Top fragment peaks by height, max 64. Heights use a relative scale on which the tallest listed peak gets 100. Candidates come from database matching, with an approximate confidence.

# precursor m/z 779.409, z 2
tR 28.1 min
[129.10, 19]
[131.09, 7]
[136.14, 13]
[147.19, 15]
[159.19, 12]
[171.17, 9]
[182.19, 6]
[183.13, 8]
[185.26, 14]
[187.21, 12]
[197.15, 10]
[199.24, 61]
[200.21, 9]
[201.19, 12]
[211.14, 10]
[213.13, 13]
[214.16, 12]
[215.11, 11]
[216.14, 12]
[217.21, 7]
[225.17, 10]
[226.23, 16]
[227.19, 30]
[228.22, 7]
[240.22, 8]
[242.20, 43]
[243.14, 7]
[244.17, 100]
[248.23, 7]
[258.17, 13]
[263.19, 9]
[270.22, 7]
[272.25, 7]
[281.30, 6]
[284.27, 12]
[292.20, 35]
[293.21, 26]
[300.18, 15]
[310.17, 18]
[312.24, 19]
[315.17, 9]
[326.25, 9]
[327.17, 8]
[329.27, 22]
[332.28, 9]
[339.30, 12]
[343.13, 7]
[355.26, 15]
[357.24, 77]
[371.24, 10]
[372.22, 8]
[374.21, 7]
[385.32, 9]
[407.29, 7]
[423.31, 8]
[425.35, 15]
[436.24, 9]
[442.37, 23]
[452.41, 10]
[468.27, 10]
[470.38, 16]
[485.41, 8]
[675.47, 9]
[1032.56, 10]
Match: LLGEISENQLENAK (prob. 0.55)
Neutral mass: 1556.803 Da
Annotation: y1 (147.19); y3 (332.28); y9 (1032.56); b2 (227.19); b3 (284.27); y1-H2O (129.10); y2-NH3 (201.19); y3-NH3 (315.17); a2 (199.24); a4 (385.32)

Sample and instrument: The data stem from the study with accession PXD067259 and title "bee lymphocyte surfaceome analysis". Source species: Apis mellifera. Sample details: material: hemocytes; extract: cell-surface tryptic shaving peptides. Digested with trypsin. Measured on Orbitrap Exploris 240 (HCD). Fragment masses are of low resolution, good to about 0.5 m/z.